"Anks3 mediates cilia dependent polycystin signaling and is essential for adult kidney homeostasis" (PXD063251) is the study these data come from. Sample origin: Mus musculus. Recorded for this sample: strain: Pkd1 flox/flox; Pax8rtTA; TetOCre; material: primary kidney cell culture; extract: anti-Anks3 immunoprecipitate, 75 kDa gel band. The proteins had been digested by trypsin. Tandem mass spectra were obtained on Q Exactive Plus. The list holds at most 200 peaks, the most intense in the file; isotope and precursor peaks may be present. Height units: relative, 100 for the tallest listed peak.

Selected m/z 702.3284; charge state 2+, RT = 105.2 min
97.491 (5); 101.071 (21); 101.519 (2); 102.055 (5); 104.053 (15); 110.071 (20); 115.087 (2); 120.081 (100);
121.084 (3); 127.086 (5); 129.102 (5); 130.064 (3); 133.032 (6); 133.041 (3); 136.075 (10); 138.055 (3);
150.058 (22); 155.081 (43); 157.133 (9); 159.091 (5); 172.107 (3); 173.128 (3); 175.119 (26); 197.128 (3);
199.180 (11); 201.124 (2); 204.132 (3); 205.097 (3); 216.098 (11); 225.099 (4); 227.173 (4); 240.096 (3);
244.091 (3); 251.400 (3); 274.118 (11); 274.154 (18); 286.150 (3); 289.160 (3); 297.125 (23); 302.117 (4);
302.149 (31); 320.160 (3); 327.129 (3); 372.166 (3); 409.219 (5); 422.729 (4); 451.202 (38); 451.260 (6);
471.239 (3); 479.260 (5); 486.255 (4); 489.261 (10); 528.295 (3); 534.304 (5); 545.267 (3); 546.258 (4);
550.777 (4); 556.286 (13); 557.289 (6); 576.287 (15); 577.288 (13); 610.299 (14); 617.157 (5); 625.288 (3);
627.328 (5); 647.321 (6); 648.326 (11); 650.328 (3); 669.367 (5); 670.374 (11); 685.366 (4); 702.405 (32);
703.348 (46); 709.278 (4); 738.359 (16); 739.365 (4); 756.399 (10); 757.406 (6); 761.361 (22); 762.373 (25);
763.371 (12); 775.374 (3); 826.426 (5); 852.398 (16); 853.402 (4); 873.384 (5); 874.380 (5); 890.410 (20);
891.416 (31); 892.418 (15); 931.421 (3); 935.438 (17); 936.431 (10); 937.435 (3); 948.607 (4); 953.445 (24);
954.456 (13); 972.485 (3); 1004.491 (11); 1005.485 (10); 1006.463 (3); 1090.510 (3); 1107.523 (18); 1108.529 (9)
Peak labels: 120.081 (immonium F) | 451.202 (y4) | 302.149 (internal PGF) | 953.445 (b8) | 297.125 (y2) | 150.058 (y1) | 101.071 (immonium Q) | 110.071 (immonium H) | 1107.523 (b10) | 935.438 (b8-H2O) | 852.398 (b7) | 738.359 (b6) | 104.053 (immonium M) | 610.299 (b5) | 954.456 (b8 13C) | 199.180 (a2) | 1108.529 (b10 13C) | 479.260 (b4) | 227.173 (b2) | 853.402 (b7 13C) | 739.365 (b6 13C) | 121.084 (immonium F 13C)
Proposed peptide: LLDHMQNTPGFM 0.99
Monoisotopic mass: 1402.6373 Da | Bond coverage: 8 of 11 | Source protein: ATP-dependent RNA helicase DDX18 (Ddx18, Q8K363) | Residues: 302-313 | Species: Mus musculus | Neutral mass: 1402.642 Da | Peptide ends: one end was not made by the enzyme | Order not fixed by the main ion series: D3-H4, P9-G10